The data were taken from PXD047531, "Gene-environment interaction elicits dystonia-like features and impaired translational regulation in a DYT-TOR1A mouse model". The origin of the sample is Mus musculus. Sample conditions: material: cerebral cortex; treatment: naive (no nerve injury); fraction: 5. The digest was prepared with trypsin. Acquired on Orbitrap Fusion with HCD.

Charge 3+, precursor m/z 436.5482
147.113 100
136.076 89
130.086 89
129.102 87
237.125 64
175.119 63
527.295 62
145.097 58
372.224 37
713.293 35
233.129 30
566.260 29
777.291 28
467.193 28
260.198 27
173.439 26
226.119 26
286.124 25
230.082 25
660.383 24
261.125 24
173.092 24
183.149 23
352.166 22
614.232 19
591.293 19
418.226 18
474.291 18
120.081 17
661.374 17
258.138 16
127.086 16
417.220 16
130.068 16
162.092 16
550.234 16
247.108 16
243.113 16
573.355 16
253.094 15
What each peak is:
  129.10 y1-H2O
  130.09 y1-NH3
  136.08 imm(Y)
  145.10 a2
  147.11 y1
  173.09 b2
  260.20 y2
  474.29 y4
  573.36 y5
Leading candidate: ATYM(+15.99)DHVDVIK
Estimated probability: 99%
Molecular formula: C57H90N14O19S | Monoisotopic mass: 1306.6227 Da | Precursor error: +0.0 ppm | Intensity explained: 39% | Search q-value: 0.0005 | Species: Mus musculus